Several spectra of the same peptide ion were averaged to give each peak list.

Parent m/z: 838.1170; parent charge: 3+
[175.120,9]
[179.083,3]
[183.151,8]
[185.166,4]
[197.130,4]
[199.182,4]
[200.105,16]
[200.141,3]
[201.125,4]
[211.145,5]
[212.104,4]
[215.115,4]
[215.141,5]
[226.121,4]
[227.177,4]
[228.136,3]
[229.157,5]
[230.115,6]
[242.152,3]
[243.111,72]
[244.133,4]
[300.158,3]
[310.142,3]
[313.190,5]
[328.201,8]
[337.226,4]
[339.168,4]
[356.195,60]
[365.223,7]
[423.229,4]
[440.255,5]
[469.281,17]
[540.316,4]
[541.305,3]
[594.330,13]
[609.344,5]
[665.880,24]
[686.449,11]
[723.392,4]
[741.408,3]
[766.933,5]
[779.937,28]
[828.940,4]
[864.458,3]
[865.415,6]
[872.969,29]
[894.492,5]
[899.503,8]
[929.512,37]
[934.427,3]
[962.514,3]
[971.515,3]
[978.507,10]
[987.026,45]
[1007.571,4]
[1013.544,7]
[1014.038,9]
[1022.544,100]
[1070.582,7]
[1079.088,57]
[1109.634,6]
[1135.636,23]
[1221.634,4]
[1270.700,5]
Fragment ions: 175.120 is y1, 199.182 is internal LL-CO, 201.125 is internal LS, 215.115 is a2, 227.177 is internal LL, 242.152 is internal QL, 243.111 is b2, 300.158 is internal LAD, 328.201 is a3, 339.168 is b3-NH3, 356.195 is b3, 469.281 is b4, 540.316 is b5, 665.880 is y11++, 686.449 is y5, 723.392 is y12++, 779.937 is y13++, 828.940 is y14-NH3++, 864.458 is y15-NH3++, 872.969 is y15++, 929.512 is y16++, 978.507 is y17-NH3++, 987.026 is y17++, 1014.038 is y18-NH3++, 1022.544 is y18++, 1070.582 is y19-NH3++, 1079.088 is y19++, 1135.636 is y20++
Peptide candidates:
- [+43.0058]-AQLLADLADLDVLSTEDLKNRR [confident]
Monoisotopic mass: 2511.3293 Da
Share of listed intensity explained: 76%
Cleavages seen: 11 of 21
Organism: Escherichia coli
Stretches of unproven order: A1-Q2, A8-D9, V12-D17, L18-R21

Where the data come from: Sample: Escherichia coli. Precursors were fragmented using HCD.